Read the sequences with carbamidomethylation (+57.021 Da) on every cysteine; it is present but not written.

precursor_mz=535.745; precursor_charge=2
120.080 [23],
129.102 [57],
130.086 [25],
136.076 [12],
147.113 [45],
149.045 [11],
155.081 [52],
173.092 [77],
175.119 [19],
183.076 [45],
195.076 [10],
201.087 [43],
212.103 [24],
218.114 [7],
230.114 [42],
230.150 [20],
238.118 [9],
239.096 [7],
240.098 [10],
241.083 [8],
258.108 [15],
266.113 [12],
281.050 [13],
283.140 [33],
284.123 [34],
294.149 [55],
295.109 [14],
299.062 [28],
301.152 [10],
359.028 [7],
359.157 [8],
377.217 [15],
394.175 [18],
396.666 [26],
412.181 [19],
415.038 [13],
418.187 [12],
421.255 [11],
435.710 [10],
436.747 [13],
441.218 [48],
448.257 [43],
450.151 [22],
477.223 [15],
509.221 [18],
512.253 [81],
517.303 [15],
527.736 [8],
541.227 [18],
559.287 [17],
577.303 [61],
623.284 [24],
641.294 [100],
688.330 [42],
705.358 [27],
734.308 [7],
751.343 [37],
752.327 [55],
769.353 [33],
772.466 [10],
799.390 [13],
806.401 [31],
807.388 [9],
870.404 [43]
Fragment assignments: {"Imm-F": 120.080, "y1-H2O+": 129.102, "y1-NH3+": 130.086, "y1+": 147.113, "a2+": 173.092, "b2-H2O+": 183.076, "b2+": 201.087, "int(TQ-H2O)": 212.103, "int(TQ)": 230.114, "y2-CH4SO+": 230.150, "int(QE-H2O)": 240.098, "int(QE)": 258.108, "int(ATQ-H2O)": 283.140, "b3-H2O+": 284.123, "y2+": 294.149, "int(FM(+15.99))": 295.109, "int(ATQ)": 301.152, "int(TQE)": 359.157, "y3-CH4SO+": 377.217, "b4-H2O+": 412.181, "y7++": 435.710, "y3+": 441.218, "y4-CH4SO+": 448.257, "y4+": 512.253, "b5-H2O+": 541.227, "y5-CH4SO+": 577.303, "y5-H2O+": 623.284, "y5+": 641.294, "y6-CH4SO+": 705.358, "y6-H2O+": 751.343, "y6-NH3+": 752.327, "y6+": 769.353, "y7-CH4SO+": 806.401, "y7+": 870.404}
Putative IDs:
- EATQEAFM(+15.99)K | firm
Modified residues: oxidation on M8; Elemental formula: C45H71N11O17S; Calculated mass: 1069.4750 Da; Explained intensity: 73%; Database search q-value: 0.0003; From protein: Fructose-bisphosphate aldolase B (ALDOB, P05062); Neutral mass: 1069.475 Da; Stretches of unproven order: E1-A2

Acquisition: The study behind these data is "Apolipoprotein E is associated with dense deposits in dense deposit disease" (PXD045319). In terms of species, the sample is from Homo sapiens. Experimental condition: material: laser-microdissected glomeruli (FFPE kidney biopsy). The digesting enzyme was trypsin.